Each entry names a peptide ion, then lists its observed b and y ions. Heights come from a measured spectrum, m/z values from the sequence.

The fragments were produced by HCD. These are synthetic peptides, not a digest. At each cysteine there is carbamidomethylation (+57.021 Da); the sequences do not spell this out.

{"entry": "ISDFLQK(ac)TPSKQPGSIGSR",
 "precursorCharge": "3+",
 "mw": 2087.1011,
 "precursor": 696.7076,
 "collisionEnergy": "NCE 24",
 "mz": [201.123, 316.150, 319.172, 337.185, 432.257, 463.219, 465.262, 508.778, 519.289, 557.304, 576.303, 607.828, 644.351, 673.363, 692.881, 704.361, 708.380, 756.906, 801.421, 813.452, 874.467, 886.986, 944.500, 957.502, 975.515, 988.016, 1113.601, 1159.599, 1214.649, 1287.694, 1415.753],
 "rel_int": [170, 160, 30, 120, 20, 190, 20, 20, 20, 300, 120, 280, 20, 430, 490, 50, 100, 809, 80, 679, 50, 390, 879, 40, 40, 999, 70, 10, 20, 10, 30],
 "label": ["b(2)", "b(3)", "y(3)", "y(7) 2+", "y(4)", "b(4)", "y(9) 2+", "y(10) 2+", "y(5)", "y(11) 2+", "b(5)", "y(12) 2+", "b(11) 2+", "y(7)", "y(13) 2+", "b(6)", "b(12) 2+", "b(13) 2+", "y(8)", "y(15) 2+", "b(7)", "y(16) 2+", "y(17) 2+", "b(18) 2+", "b(8)", "y(18) 2+", "y(11)", "b(10)", "y(12)", "b(11)", "b(12)"]}

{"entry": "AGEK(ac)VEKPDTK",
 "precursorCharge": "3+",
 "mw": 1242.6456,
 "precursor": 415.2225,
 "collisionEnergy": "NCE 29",
 "mz": [129.066, 147.113, 230.624, 248.160, 258.108, 363.187, 408.727, 428.214, 460.240, 493.779, 527.282, 558.301, 586.812, 588.335, 656.325, 717.378, 816.446, 986.552],
 "rel_int": [200, 190, 50, 999, 30, 50, 40, 100, 460, 320, 40, 100, 729, 190, 30, 280, 330, 60],
 "label": ["b(2)", "y(1)", "y(4) 2+", "y(2)", "b(3)", "y(3)", "y(7) 2+", "b(4)", "y(4)", "y(8) 2+", "b(5)", "y(9) 2+", "y(10) 2+", "y(5)", "b(6)", "y(6)", "y(7)", "y(8)"]}

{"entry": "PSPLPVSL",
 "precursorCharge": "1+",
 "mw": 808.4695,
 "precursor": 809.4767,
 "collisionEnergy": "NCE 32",
 "mz": [185.092, 219.134, 282.145, 395.229, 415.255, 492.282, 591.350, 625.392, 678.382, 712.424],
 "rel_int": [130, 70, 110, 460, 999, 90, 90, 240, 50, 60],
 "label": ["b(2)", "y(2)", "b(3)", "b(4)", "y(4)", "b(5)", "b(6)", "y(6)", "b(7)", "y(7)"]}

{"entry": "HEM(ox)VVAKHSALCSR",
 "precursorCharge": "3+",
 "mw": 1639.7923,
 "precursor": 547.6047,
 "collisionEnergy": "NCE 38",
 "mz": [175.119, 262.151, 267.109, 414.144, 415.701, 422.182, 513.213, 515.267, 535.266, 606.303, 612.281, 693.335, 830.394, 958.489, 1029.526],
 "rel_int": [270, 80, 370, 70, 250, 80, 140, 70, 140, 410, 130, 999, 430, 70, 140],
 "label": ["y(1)", "y(2)", "b(2)", "b(3)", "y(7) 2+", "y(3)", "b(4)", "y(9) 2+", "y(4)", "y(5)", "b(5)", "y(6)", "y(7)", "y(8)", "y(9)"]}

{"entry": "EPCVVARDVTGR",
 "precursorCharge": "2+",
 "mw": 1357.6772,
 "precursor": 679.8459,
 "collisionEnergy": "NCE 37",
 "mz": [175.119, 227.103, 232.140, 333.188, 387.133, 387.714, 432.257, 437.249, 486.202, 486.783, 547.283, 566.798, 615.325, 774.422, 812.408, 873.490, 927.435, 1184.573],
 "rel_int": [150, 20, 40, 50, 50, 10, 310, 10, 20, 40, 100, 40, 999, 10, 20, 10, 110, 40],
 "label": ["y(1)", "b(2)", "y(2)", "y(3)", "b(3)", "y(7) 2+", "y(4)", "y(8) 2+", "b(4)", "y(9) 2+", "y(5)", "y(10) 2+", "y(11) 2+", "y(7)", "b(7)", "y(8)", "b(8)", "b(11)"]}

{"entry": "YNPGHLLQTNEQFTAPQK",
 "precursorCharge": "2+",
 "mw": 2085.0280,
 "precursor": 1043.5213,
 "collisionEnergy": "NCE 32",
 "mz": [147.113, 275.171, 278.114, 372.224, 375.166, 432.188, 443.261, 544.309, 569.247, 634.307, 682.331, 691.377, 698.336, 795.415, 819.436, 827.931, 856.442, 904.968, 906.439, 923.473, 948.479, 961.990, 1024.521, 1062.521, 1138.564, 1163.569, 1267.607, 1291.628, 1395.665, 1404.712, 1517.796, 1542.734, 1643.781, 1654.855, 1711.876, 1714.818, 1808.929],
 "rel_int": [30, 60, 150, 999, 10, 20, 220, 130, 130, 20, 190, 60, 10, 110, 70, 70, 20, 430, 20, 70, 30, 30, 20, 70, 20, 130, 50, 140, 30, 220, 110, 30, 20, 20, 30, 70, 20],
 "label": ["y(1)", "y(2)", "b(2)", "y(3)", "b(3)", "b(4)", "y(4)", "y(5)", "b(5)", "b(11) 2+", "b(6)", "y(6)", "b(12) 2+", "b(7)", "y(7)", "y(14) 2+", "y(15) 2+", "y(16) 2+", "b(16) 2+", "b(8)", "y(8)", "y(17) 2+", "b(9)", "y(9)", "b(10)", "y(10)", "b(11)", "y(11)", "b(12)", "y(12)", "y(13)", "b(13)", "b(14)", "y(14)", "y(15)", "b(15)", "y(16)"]}

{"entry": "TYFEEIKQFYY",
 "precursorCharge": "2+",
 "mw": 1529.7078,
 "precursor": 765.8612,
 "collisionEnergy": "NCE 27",
 "mz": [182.081, 265.118, 345.145, 412.187, 492.213, 520.258, 541.229, 593.793, 620.271, 633.806, 670.272, 675.324, 748.366, 783.356, 861.451, 911.451, 990.493, 1039.510, 1119.536, 1186.578, 1266.604, 1349.641],
 "rel_int": [559, 999, 779, 210, 30, 110, 140, 50, 80, 30, 320, 10, 539, 230, 250, 110, 340, 440, 310, 699, 549, 90],
 "label": ["y(1)", "b(2)", "y(2)", "b(3)", "y(3)", "b(8) 2+", "b(4)", "b(9) 2+", "y(4)", "y(9) 2+", "b(5)", "b(10) 2+", "y(5)", "b(6)", "y(6)", "b(7)", "y(7)", "b(8)", "y(8)", "b(9)", "y(9)", "b(10)"]}